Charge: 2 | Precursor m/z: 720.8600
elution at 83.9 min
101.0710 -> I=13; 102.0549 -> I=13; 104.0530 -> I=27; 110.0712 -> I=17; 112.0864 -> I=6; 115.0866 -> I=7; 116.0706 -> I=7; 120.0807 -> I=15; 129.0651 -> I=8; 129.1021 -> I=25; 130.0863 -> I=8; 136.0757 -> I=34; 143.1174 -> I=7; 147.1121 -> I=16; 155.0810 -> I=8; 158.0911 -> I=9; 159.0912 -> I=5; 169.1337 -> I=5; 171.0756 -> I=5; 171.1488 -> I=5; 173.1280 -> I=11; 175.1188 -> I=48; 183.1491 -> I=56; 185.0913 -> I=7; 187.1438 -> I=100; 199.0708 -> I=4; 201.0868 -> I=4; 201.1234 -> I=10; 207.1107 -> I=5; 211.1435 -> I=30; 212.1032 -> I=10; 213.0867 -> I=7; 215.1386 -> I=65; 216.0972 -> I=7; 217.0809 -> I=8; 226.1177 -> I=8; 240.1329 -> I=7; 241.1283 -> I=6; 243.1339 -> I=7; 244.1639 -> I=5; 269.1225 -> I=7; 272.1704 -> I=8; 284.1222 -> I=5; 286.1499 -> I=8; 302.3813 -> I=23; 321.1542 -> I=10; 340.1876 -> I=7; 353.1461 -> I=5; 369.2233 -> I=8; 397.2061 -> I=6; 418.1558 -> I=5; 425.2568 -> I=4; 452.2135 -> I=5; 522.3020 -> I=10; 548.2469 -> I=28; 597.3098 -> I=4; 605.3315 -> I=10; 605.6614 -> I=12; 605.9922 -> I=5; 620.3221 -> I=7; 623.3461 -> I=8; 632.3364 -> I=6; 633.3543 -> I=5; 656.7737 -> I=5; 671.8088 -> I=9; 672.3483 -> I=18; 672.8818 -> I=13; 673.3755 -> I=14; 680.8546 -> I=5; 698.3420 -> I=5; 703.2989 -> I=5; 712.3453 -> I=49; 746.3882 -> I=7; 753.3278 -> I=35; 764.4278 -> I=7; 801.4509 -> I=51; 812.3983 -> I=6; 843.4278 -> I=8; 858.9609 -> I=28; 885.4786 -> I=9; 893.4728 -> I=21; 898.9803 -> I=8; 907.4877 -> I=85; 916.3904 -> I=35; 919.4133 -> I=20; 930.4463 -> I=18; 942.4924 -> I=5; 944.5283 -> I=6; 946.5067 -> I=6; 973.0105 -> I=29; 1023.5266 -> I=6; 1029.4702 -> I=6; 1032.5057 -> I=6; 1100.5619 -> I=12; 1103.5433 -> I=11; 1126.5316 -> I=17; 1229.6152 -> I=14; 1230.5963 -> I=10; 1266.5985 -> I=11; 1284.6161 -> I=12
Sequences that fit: {"REFDEIELAYR": "secure"}
Calculated mass: 1439.7045 Da; Mass error: +0.7 ppm; Intensity explained: 22%; Bonds covered: 8 of 10; Observed mass: 1439.705 Da; Order not fixed by the main ion series: F3-D4, I6-E7
Peak annotations:
mz,ion
175.1188,y1+
522.3020,y4+
764.4278,y6+
893.4728,y7+
1284.6161,y10+
286.1499,b2+
548.2469,b4+
919.4133,b7+
1032.5057,b8+
1103.5433,b9+
1266.5985,b10+
158.0911,y1-NH3+
321.1542,y2-NH3+
269.1225,b2-NH3+
712.3453,parent-NH3++
102.0549,immonium E
112.0864,immonium R-NH3
120.0807,immonium F
136.0757,immonium Y

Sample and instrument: The study covers Mus musculus and Rattus norvegicus. Conditions of this sample: material: brain membrane fraction; treatment: none (input membranes); method: Q Exactive HF-X, HCD top25. Protein digestion was performed with trypsin. Peptide fragmentation: HCD.